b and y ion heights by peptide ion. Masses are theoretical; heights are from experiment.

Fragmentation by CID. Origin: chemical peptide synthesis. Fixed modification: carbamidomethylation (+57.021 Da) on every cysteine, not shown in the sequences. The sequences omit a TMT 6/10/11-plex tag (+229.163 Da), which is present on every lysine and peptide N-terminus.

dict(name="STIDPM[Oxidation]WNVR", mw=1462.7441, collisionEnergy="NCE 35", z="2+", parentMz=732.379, peakList={646.361: (1000, "b4"), 818.398: (690, "y6"), 531.334: (20, "b3"), 1289.640: (20, "b9"), 317.202: (10, "b1"), 418.250: (10, "b2"), 574.310: (10, "y4"), 890.449: (10, "b6"), 933.425: (10, "y7"), 1147.556: (10, "y9")})

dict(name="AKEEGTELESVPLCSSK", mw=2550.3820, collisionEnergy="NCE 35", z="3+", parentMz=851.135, peakList={920.507: (1000, "y6"), 816.448: (880, "b11^2"), 921.517: (570, "b13^2"), 766.914: (260, "b10^2"), 460.757: (190, "y6^2"), 723.398: (190, "b9^2"), 658.877: (120, "b8^2"), 710.370: (120, "y4"), 550.340: (90, "y3"), 1631.889: (80, "b11"), 602.335: (60, "b7^2"), 1106.608: (60, "y8"), 823.455: (50, "y5"), 458.779: (40, "b4^2"), 463.308: (40, "y2"), 376.276: (30, "y1"), 1001.532: (30, "b14^2"), 1019.576: (30, "y7"), 510.291: (20, "y7^2"), 537.813: (20, "b6^2"), 864.975: (20, "b12^2"), 1045.048: (20, "b15^2"), 1235.650: (20, "y9"), 394.258: (10, "b3^2"), 787.508: (10, "b3"), 818.427: (10, "y13^2"), 1203.662: (10, "b7"), 1348.734: (10, "y10"), 1445.789: (10, "b9"), 1532.821: (10, "b10")})

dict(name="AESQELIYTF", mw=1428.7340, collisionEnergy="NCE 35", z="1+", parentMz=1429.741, peakList={1000.551: (1000, "b7"), 887.467: (710, "b6"), 1163.615: (610, "b8"), 774.383: (420, "b5"), 1264.662: (290, "b9"), 645.341: (90, "b4"), 430.250: (30, "b2"), 517.282: (20, "b3")})

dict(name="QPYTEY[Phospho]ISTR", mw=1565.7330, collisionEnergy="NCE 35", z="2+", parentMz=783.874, peakList={1209.519: (1000, "y9"), 358.229: (550, "b1"), 719.393: (190, "b4"), 848.435: (130, "b5"), 949.403: (100, "y7"), 618.345: (80, "b3"), 1204.549: (60, "b7"), 1091.465: (50, "b6"), 1112.466: (40, "y8"), 276.167: (30, "y2"), 605.263: (30, "y9^2"), 1392.629: (30, "b9"), 363.199: (20, "y3"), 455.282: (20, "b2"), 476.283: (20, "y4"), 1291.581: (20, "b8")})

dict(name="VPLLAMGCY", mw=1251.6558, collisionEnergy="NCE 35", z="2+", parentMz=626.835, peakList={723.497: (1000, "b5"), 854.537: (740, "b6"), 530.174: (600, "y4"), 652.460: (410, "b4"), 399.133: (380, "y3"), 924.432: (330, "y8"), 329.239: (300, "b1"), 601.211: (300, "y5"), 911.559: (300, "b7"), 342.112: (210, "y2"), 539.375: (180, "b3"), 714.295: (130, "y6"), 1071.589: (50, "b8")})

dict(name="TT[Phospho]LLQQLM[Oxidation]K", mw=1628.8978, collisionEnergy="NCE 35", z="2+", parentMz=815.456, peakList={1118.681: (1000, "y7"), 738.400: (500, "b4"), 1005.596: (430, "y6"), 892.512: (410, "y5"), 764.454: (260, "y4"), 512.232: (240, "b2"), 866.459: (230, "b5"), 376.276: (200, "y1"), 636.395: (150, "y3"), 994.517: (150, "b6"), 1107.601: (130, "b7"), 523.311: (120, "y2"), 625.316: (120, "b3"), 1254.637: (90, "b8"), 331.218: (70, "b1"), 1299.694: (20, "y8")})

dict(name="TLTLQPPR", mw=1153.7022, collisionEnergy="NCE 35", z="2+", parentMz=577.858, peakList={786.492: (1000, "b5"), 824.499: (360, "y7"), 369.224: (340, "y3"), 711.415: (310, "y6"), 658.434: (300, "b4"), 545.350: (270, "b3"), 331.218: (180, "b1"), 444.302: (160, "b2"), 497.283: (140, "y4"), 610.367: (140, "y5"), 175.119: (70, "y1"), 980.598: (40, "b7"), 272.172: (30, "y2"), 249.145: (10, "y4^2"), 883.545: (10, "b6")})

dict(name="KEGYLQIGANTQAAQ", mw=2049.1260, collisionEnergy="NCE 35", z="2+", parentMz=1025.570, peakList={952.536: (1000, "b14^2"), 917.017: (930, "b13^2"), 881.499: (730, "b12^2"), 1290.782: (360, "b7"), 1177.698: (280, "b6"), 817.469: (230, "b11^2"), 766.945: (210, "b10^2"), 1049.640: (160, "b5"), 936.555: (130, "b4"), 1418.841: (130, "b9"), 645.895: (110, "b7^2"), 873.442: (80, "y9"), 1347.804: (80, "b8"), 587.428: (70, "b1"), 709.924: (70, "b9^2"), 716.471: (70, "b2"), 1532.884: (70, "b10"), 674.405: (50, "b8^2"), 760.358: (40, "y8"), 1001.501: (30, "y10"), 1633.931: (30, "b11"), 773.492: (20, "b3"), 632.300: (10, "y6"), 1114.585: (10, "y11"), 1334.670: (10, "y13"), 1463.713: (10, "y14")})

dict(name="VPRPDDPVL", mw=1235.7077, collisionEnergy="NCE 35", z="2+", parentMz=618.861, peakList={455.253: (1000, "b6^2"), 397.740: (190, "b5^2"), 553.314: (70, "b8^2"), 908.484: (70, "y8"), 909.499: (70, "b6"), 329.239: (40, "b1"), 328.223: (30, "y3"), 454.745: (20, "y8^2"), 582.393: (20, "b3"), 406.219: (10, "y7^2"), 794.472: (10, "b5")})

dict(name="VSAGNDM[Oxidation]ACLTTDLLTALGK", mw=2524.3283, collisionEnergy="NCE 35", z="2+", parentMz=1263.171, peakList={773.399: (1000, "b6"), 944.634: (1000, "y7"), 718.466: (364, "y5"), 1160.709: (364, "y9"), 1581.709: (364, "b13"), 433.297: (273, "y2"), 546.381: (273, "y3"), 617.418: (273, "y4"), 831.550: (273, "y6"), 1059.661: (273, "y8"), 1374.841: (273, "y11"), 1752.944: (273, "y14"), 658.372: (182, "b5"), 1151.502: (182, "b9"), 1534.871: (182, "y12"), 1605.908: (182, "y13"), 1807.877: (182, "b15"), 416.271: (91, "b2"), 920.435: (91, "b7"), 991.472: (91, "b8"), 1694.793: (91, "b14")})

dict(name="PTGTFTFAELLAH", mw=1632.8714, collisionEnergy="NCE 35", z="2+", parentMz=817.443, peakList={1478.809: (1000, "b12"), 1181.604: (670, "b9"), 1407.772: (630, "b11"), 1294.688: (470, "b10"), 981.524: (370, "b7"), 834.456: (290, "b6"), 1052.561: (190, "b8"), 582.325: (170, "y5"), 733.408: (160, "b5"), 586.340: (80, "b4"), 453.282: (70, "y4"), 340.198: (60, "y3"), 428.271: (40, "b2"), 485.292: (30, "b3"), 653.362: (30, "y6"), 800.430: (20, "y7"), 901.478: (20, "y8"), 1048.546: (20, "y9"), 1206.615: (20, "y11"), 1307.663: (10, "y12")})